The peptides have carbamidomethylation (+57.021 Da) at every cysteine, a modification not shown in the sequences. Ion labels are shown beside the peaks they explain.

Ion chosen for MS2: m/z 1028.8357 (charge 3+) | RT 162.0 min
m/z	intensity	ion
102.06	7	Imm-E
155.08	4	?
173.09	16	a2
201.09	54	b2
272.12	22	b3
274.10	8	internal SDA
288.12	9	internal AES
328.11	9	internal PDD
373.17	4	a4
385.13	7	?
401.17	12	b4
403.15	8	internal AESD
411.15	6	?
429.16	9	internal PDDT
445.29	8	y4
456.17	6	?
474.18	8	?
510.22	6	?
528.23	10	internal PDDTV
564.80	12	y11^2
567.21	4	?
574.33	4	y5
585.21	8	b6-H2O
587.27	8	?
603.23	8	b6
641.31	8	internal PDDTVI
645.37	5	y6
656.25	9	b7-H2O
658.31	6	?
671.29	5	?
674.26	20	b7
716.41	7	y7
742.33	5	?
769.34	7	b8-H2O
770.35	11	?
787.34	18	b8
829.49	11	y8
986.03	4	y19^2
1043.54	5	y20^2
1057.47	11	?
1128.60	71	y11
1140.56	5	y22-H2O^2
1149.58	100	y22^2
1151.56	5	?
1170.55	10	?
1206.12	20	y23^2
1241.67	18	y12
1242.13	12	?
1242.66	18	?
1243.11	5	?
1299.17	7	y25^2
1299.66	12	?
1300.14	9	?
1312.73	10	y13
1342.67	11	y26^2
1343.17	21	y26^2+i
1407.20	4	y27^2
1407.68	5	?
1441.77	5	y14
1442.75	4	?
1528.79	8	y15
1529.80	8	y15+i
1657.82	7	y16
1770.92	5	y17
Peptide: AEAESDALPDDTVIESEALPSDIAAEARAK (prob. 99%)
Modifications: none
Error: +2.3 ppm
Intensity explained: 78%
Backbone bonds with an ion: 21 of 29
Species: Homo sapiens
Neutral mass: 3083.485 Da

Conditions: The specimen is from Homo sapiens. The sample: method: Q Exactive, LC-MS/MS. Protease for the digest: trypsin. Peptides were fragmented with HCD.